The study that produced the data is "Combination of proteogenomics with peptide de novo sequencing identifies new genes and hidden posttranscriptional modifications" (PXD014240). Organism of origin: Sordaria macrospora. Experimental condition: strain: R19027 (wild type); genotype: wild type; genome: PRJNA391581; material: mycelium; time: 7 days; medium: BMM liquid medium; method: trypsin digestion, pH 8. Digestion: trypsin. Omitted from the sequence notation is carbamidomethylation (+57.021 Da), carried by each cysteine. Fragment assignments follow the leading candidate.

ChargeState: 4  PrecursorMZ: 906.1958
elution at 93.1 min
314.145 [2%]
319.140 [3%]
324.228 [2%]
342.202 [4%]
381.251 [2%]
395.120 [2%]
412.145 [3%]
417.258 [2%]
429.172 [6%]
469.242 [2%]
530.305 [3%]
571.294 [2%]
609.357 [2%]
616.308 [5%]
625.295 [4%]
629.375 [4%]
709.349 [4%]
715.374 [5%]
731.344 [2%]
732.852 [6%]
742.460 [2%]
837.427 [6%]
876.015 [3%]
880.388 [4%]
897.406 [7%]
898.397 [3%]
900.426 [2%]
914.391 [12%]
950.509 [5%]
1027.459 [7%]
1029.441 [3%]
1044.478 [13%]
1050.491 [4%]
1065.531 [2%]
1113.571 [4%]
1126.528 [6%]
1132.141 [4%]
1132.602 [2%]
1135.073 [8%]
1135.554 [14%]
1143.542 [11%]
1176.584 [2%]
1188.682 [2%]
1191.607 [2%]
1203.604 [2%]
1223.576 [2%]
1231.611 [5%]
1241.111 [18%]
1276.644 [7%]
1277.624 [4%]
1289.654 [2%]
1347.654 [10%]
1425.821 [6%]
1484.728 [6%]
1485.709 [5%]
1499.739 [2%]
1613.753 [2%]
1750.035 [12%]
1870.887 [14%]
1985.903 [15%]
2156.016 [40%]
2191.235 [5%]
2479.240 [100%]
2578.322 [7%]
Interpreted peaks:
| m/z | ion |
|---|---|
| 417.258 | y(3) |
| 837.427 | y(6) |
| 950.509 | y(7) |
| 1113.571 | y(8) |
| 1276.644 | y(9) |
| 1347.654 | y(10) |
| 1484.728 | y(11) |
| 1613.753 | y(12) |
| 900.426 | y(13)^2 |
| 1870.887 | y(14) |
| 1985.903 | y(15) |
| 2156.016 | y(17) |
| 1135.073 | y(18)^2 |
| 1191.607 | y(19)^2 |
| 2479.240 | y(20) |
| 2578.322 | y(21) |
| 1289.654 | y(21)^2 |
| 314.145 | b(3) |
| 429.172 | b(4) |
| 625.295 | b(6) |
| 897.406 | b(9) |
| 1044.478 | b(10) |
| 1143.542 | b(11) |
| 1231.611 | y(20)-NH3^2 |
| 412.145 | b(4)-NH3 |
| 880.388 | b(9)-NH3 |
| 1027.459 | b(10)-NH3 |
| 1126.528 | b(11)-NH3 |
| 1223.576 | b(12)-NH3 |
| 319.140 | GNF internal |
| 324.228 | PLL internal |
| 381.251 | PLLG internal |
| 469.242 | PVTGN internal |
| 609.357 | PLLGID internal |
| 616.308 | PVTGNF internal |
Top hit: ANQDPVTGNFVPLLGIDAWEHAYYLQYENRK
Posterior probability: 99%
Elemental formula: C166H241N43O49
Calculated mass: 3620.7688 Da
Backbone bonds with an ion: 20 of 30
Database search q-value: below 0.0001
Protein match: Superoxide dismutase (SMACR_05700, A0A8S8ZSY2)
Position in protein: 177-207
Species: Sordaria macrospora
Measured neutral mass: 3620.754 Da